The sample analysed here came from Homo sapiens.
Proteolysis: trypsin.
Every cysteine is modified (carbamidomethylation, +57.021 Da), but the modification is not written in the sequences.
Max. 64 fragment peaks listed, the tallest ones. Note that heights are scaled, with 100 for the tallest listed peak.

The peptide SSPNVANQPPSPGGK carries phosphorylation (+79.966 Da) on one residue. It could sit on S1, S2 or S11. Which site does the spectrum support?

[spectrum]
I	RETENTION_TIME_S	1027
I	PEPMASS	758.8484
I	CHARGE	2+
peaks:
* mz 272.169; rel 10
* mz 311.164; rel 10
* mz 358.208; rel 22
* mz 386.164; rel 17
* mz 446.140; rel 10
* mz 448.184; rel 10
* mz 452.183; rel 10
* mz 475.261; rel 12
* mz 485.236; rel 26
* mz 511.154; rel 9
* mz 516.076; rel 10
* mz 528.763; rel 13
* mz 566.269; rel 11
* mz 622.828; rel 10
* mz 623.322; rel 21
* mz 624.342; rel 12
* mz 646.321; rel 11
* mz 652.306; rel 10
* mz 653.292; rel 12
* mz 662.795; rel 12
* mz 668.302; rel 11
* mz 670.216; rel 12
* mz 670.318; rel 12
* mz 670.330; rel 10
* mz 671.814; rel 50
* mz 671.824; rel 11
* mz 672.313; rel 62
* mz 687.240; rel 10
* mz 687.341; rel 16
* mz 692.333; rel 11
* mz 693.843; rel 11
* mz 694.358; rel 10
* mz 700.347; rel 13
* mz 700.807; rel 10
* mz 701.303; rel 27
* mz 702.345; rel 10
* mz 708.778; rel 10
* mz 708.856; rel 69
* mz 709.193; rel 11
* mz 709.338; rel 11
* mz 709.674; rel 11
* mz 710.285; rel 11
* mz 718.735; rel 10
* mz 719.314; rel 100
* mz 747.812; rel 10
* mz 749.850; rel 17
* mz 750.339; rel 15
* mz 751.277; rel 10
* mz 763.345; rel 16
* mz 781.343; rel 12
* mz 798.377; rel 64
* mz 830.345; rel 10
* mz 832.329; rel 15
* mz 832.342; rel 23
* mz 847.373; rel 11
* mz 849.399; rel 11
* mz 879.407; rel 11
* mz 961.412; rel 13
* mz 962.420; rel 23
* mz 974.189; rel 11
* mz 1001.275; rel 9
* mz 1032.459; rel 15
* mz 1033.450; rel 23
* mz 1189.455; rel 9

Evidence: y13²⁺ at 671.814, y7 at 719.314 and b8 at 798.377. Fits S11. Does not fit S2. The fragment evidence, y13²⁺ at 671.814, y7 at 719.314 and b8 at 798.377, agrees with S11 but not with S1. Site: S11. Peptide: SSPNVANQPPS(+79.97)PGGK.

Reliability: near certain
Peaks accounted for: 358.208 [y4]; 386.164 [b4]; 485.236 [b5]; 566.269 [y11²⁺]; 622.828 [y13-H3PO4²⁺]; 652.306 [b7-H2O]; 653.292 [b7-NH3]; 670.318 [b7]; 671.814 [y13²⁺]; 672.313 [y13²⁺ isotope]; 701.303 [y7-H2O]; 719.314 [y7]; 749.850 [precursor-H2O²⁺]; 750.339 [precursor-NH3²⁺]; 781.343 [b8-NH3]; 798.377 [b8]; 830.345 [y8-NH3]; 847.373 [y8]; 961.412 [y9]; 1032.459 [y10]